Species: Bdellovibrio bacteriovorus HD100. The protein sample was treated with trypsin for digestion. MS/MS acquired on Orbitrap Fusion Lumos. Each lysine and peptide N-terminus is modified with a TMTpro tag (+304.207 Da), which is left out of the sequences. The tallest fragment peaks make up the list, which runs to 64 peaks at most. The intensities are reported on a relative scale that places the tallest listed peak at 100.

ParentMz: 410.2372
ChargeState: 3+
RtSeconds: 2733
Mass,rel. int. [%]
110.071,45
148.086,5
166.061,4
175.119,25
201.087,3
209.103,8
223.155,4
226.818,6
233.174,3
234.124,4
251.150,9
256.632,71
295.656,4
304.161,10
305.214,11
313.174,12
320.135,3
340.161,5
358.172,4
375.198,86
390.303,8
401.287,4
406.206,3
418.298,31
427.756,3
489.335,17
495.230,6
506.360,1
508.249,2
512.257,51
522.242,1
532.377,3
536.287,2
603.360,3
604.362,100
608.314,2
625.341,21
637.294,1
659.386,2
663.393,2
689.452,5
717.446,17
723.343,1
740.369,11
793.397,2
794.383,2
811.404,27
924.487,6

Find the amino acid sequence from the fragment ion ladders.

The precursor is at m/z 410.2372, its charge is 3+, and its neutral mass is 1227.690 Da.

We read the y series from the C-terminus, starting from water plus a proton (19.018):
y1 175.119: +156.101 = R
y2 304.161: +129.042 = E
y3 375.198: +71.037 = A
y4 512.257: +137.059 = H
y5 625.341: +113.084 = L/I
y6 740.369: +115.028 = D
y7 811.404: +71.035 = A
The last y ion falls 417.29 short of MH+, which corresponds to L/I with the terminal +304.21

The b series is read from the N-terminus and starts from a proton (1.007):
b1 418.298: +417.291 = L/I with the terminal +304.21
b2 489.335: +71.037 = A
b3 604.362: +115.027 = D
b4 717.446: +113.084 = L/I

LADLHAER, calculated mass 1227.690 Da, is the peptide that was matched. The masses do not tell L from I, so that choice is not read from the ladders.

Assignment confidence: almost certain
Fragment matches:
110.071: imm H
175.119: y1
201.087: AE internal
209.103: HA internal
223.155: LH-CO internal
251.150: LH internal
256.632: y4²⁺
304.161: y2
305.214: whole tag
313.174: y5²⁺
358.172: y3-NH3
375.198: y3
390.303: a1
406.206: y7²⁺
418.298: b1
427.756: b5²⁺
489.335: b2
495.230: y4-NH3
512.257: y4
604.362: b3
608.314: y5-NH3
625.341: y5
689.452: a4
717.446: b4
723.343: y6-NH3
740.369: y6
793.397: y7-H2O
794.383: y7-NH3
811.404: y7